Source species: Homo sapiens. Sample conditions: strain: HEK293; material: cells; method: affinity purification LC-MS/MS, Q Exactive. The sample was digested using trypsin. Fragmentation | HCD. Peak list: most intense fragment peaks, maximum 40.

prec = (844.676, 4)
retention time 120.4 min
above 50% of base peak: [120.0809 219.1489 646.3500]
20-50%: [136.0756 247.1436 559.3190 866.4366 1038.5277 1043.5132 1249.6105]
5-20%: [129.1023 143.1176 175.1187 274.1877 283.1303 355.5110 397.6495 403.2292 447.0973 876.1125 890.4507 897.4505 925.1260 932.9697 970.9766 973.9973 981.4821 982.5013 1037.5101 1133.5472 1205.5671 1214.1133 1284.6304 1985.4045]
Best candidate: FVADGIFKAELN[+0.9840]EFLTRELAEDGYSGVEVR, 60%; or FVADGIFKAELNEFLTRELAEDGYSGVEVR isolated at M+1, 30%
A deamidated peptide is hard to tell from a heavier isotope of the unmodified one.
Protein match: Small ribosomal subunit protein uS3 (RPS3, P23396)
Location: 11-40
Taxon: Homo sapiens
Observed mass: 3374.675 Da
Identified fragments for the leading candidate: {"120.0809": "imm. F", "136.0756": "imm. Y", "175.1187": "y(1)", "219.1489": "a(2)", "247.1436": "b(2)", "274.1877": "y(2)", "403.2292": "y(3)", "559.3190": "y(5)", "646.3500": "y(6)", "866.4366": "y(8)", "890.4507": "b(16)-NH3++", "897.4505": "y(16)++", "925.1260": "y(24)+++", "1205.5671": "y(21)-NH3++", "1249.6105": "y(22)++"}